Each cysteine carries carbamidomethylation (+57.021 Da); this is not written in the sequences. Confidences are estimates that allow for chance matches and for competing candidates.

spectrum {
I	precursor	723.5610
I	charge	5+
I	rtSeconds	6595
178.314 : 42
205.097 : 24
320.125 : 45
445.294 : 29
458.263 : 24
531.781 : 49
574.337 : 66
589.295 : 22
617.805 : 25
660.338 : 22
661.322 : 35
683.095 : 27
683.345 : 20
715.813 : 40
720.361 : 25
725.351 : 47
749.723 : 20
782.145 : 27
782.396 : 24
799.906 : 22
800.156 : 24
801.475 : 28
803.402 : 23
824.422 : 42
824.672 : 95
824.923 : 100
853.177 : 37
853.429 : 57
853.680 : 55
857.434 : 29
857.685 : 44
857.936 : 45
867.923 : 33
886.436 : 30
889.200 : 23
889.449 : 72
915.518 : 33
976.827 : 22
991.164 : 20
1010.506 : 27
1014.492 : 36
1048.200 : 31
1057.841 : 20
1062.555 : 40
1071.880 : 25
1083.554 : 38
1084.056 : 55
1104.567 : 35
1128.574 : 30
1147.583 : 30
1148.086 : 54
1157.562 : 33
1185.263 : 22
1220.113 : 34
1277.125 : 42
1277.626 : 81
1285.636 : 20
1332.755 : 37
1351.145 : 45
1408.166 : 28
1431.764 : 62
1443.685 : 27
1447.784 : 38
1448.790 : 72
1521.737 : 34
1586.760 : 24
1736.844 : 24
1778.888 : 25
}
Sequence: KWIERANM(+15.99)DGSQRERLIEEGVDVPEGLAVDW - very high
Calculated monoisotopic mass: 3612.7631 Da | Precursor mass error: +1.5 ppm | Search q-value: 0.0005 | From protein: Pro-epidermal growth factor (EGF, P01133) | Residues: 534-564 | Taxon: Homo sapiens | Residues the ladder does not order: K1-I3, R5-A6, R15-V23, P24-E25, G26-V29
Ions assigned: y(1) at 205.097, y(2) at 320.125, y(6) at 660.338, y(8) at 886.436, z(19)^2+ at 1083.554, z(20)^2+ at 1147.583, z(23)^2+ at 1277.125, z(27)^3+ at 1014.492, c(3) at 445.294, c(4) at 574.337, c(6) at 801.475, c(7) at 915.518, c(7)^2+ at 458.263, c(8) at 1062.555, c(8)^2+ at 531.781, c(9)^2+ at 589.295, c(10)^2+ at 617.805, c(11)^2+ at 661.322, c(12)^2+ at 725.351, c(13)^2+ at 803.402, c(14)^2+ at 867.923, c(25)^3+ at 991.164, c(29)^3+ at 1104.567, z(19)^2+ 13C at 1084.056, z(20)^2+ 13C at 1148.086, z(23)^2+ 13C at 1277.626

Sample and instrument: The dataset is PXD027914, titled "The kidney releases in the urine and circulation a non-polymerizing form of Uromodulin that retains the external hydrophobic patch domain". The sample under study is from Homo sapiens. Conditions of this sample: method: Orbitrap Fusion Lumos, chymotrypsin digest, EThcD. The proteins were cleaved with chymotrypsin. Method used for fragmentation: EThcD.